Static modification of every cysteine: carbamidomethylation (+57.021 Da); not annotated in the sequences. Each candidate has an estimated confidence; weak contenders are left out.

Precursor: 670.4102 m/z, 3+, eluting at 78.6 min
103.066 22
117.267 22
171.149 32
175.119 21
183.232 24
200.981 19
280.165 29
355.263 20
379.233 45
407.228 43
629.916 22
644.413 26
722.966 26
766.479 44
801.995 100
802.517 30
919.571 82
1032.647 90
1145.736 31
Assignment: [Gln->pyro-Glu]-QPVVASVSLLIFKDLKLR
Posterior probability: 99%
Other contenders: none
Elemental formula: C95H161N23O24; Mass error: +0.1 ppm; Bond coverage: 9 of 17; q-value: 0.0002; Taxon: Homo sapiens; Neutral mass: 2008.209 Da; Residues whose order the peaks leave open: Q1-V4, V7-S8, F12-K13, D14-L17
Ions assigned: 175.119 y1; 644.413 y5; 919.571 y7; 1032.647 y8; 1145.736 y9; 629.916 y10²⁺; 722.966 y12²⁺; 766.479 y13²⁺; 801.995 y14²⁺; 407.228 b4; 280.165 a3; 379.233 a4

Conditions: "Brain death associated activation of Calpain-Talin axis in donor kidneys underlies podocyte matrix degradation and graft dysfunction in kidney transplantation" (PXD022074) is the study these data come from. Sample species: Homo sapiens. Recorded for this sample: run type: fraction series; material: kidney cortex biopsy, pooled; fraction: gel slice 16. The peptides result from digestion with trypsin. Note that the instrument was Q Exactive HF.